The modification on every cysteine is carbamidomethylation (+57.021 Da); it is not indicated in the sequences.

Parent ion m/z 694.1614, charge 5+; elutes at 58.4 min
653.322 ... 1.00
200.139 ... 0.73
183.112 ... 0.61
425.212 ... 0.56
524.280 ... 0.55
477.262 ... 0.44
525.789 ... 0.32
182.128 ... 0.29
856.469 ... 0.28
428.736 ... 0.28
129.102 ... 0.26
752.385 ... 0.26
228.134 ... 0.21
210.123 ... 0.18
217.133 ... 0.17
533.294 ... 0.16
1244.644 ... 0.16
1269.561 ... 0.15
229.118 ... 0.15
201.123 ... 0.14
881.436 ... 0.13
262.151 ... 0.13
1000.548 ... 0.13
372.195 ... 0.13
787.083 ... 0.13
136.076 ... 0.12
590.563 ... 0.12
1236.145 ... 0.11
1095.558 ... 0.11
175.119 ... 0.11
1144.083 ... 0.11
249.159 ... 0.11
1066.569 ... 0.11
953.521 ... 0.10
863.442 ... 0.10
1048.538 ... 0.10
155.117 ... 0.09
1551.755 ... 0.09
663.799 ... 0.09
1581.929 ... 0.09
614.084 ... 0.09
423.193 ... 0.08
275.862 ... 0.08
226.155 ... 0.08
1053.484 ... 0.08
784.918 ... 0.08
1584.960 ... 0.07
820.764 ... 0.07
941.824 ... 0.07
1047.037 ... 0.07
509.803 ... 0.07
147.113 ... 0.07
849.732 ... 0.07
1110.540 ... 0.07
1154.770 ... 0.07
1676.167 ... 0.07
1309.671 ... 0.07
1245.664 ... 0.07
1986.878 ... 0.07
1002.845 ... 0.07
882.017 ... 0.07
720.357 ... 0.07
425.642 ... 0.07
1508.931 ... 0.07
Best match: QVPFNEVRLPPPPDIKKEISEGDEVEVYSR
Probability: 0.90
PTMs: none
Formula: C155H244N40O50
Calculated monoisotopic mass: 3465.7780 Da
Precursor mass error: -2.1 ppm
Backbone bonds with an ion: 14 of 29
From protein: RNA-binding protein FXR1 (FXR1, P51114)
Position in protein: 41-70
Taxon: Homo sapiens
Precursor neutral mass: 3465.771 Da
Order not shown by the fragments: Q1-V2, P3-P10, P13-I19, S20-E21
Annotation:
653.322 ... 1.00 <y5+>
200.139 ... 0.73 <a2+>
183.112 ... 0.61 <int IS-H2O>
425.212 ... 0.56 <y3+>
524.280 ... 0.55 <y4+>
477.262 ... 0.44 <unknown>
525.789 ... 0.32 <unknown>
182.128 ... 0.29 <unknown>
856.469 ... 0.28 <unknown>
428.736 ... 0.28 <unknown>
129.102 ... 0.26 <unknown>
752.385 ... 0.26 <y6+>
228.134 ... 0.21 <b2+>
210.123 ... 0.18 <b2-H2O+>
217.133 ... 0.17 <unknown>
533.294 ... 0.16 <b9-H2O++>
1244.644 ... 0.16 <unknown>
1269.561 ... 0.15 <y11+>
229.118 ... 0.15 <int EV>
201.123 ... 0.14 <int IS>
881.436 ... 0.13 <y7+>
262.151 ... 0.13 <y2+>
1000.548 ... 0.13 <unknown>
372.195 ... 0.13 <unknown>
787.083 ... 0.13 <unknown>
136.076 ... 0.12 <immonium Y>
590.563 ... 0.12 <unknown>
1236.145 ... 0.11 <b22++>
1095.558 ... 0.11 <y19++>
175.119 ... 0.11 <y1+>
1144.083 ... 0.11 <y20++>
249.159 ... 0.11 <unknown>
1066.569 ... 0.11 <b9-NH3+>
953.521 ... 0.10 <unknown>
863.442 ... 0.10 <y7-H2O+>
1048.538 ... 0.10 <unknown>
155.117 ... 0.09 <unknown>
1551.755 ... 0.09 <unknown>
663.799 ... 0.09 <unknown>
1581.929 ... 0.09 <unknown>
614.084 ... 0.09 <unknown>
423.193 ... 0.08 <unknown>
275.862 ... 0.08 <unknown>
226.155 ... 0.08 <unknown>
1053.484 ... 0.08 <y9+>
784.918 ... 0.08 <b14-H2O++>
1584.960 ... 0.07 <unknown>
820.764 ... 0.07 <unknown>
941.824 ... 0.07 <unknown>
1047.037 ... 0.07 <y18++>
509.803 ... 0.07 <unknown>
147.113 ... 0.07 <unknown>
849.732 ... 0.07 <unknown>
1110.540 ... 0.07 <unknown>
1154.770 ... 0.07 <unknown>
1676.167 ... 0.07 <unknown>
1309.671 ... 0.07 <unknown>
1245.664 ... 0.07 <unknown>
1986.878 ... 0.07 <unknown>
1002.845 ... 0.07 <unknown>
882.017 ... 0.07 <unknown>
720.357 ... 0.07 <unknown>
425.642 ... 0.07 <unknown>
1508.931 ... 0.07 <unknown>

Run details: Species: Homo sapiens. Conditions of this sample: clinical group: histologically normal; time: fetal; material: ovary; extract: basic reversed-phase peptide fractionation; method: basic reversed-phase fractionation, LTQ Orbitrap Elite; fraction: 24. The proteins were cleaved with trypsin. Peptides were fragmented with HCD.